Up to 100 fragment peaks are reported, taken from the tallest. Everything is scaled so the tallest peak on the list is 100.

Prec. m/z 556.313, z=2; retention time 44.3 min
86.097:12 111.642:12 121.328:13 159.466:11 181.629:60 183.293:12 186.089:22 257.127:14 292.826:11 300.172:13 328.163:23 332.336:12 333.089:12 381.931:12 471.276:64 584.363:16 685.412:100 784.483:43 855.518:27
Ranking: {"GAGAAVTLPAAGR": "confident, 99%"}
PTMs: none; Chemical formula: C47H82N16O15; Calculated mass: 1110.6146 Da; Cleavages seen: 6 of 12; Neutral mass: 1110.611 Da; Cleavage: one end was not made by the enzyme; Stretches of unproven order: G1-G3, P9-R13
Fragment annotation: 471.28 y5 | 584.36 y6 | 685.41 y7 | 784.48 y8 | 855.52 y9 | 186.09 b3 | 257.13 b4 | 328.16 b5 | 300.17 a5 | 86.10 L/I immonium

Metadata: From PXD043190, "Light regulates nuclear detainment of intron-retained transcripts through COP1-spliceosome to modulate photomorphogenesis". The sample was obtained from Arabidopsis thaliana. Sample conditions: genotype: DCS1 overexpression (YFP tag); treatment: immunoprecipitation bait DCS1 (YFP tag). For digestion, trypsin was used. Setup: Orbitrap Fusion, HCD.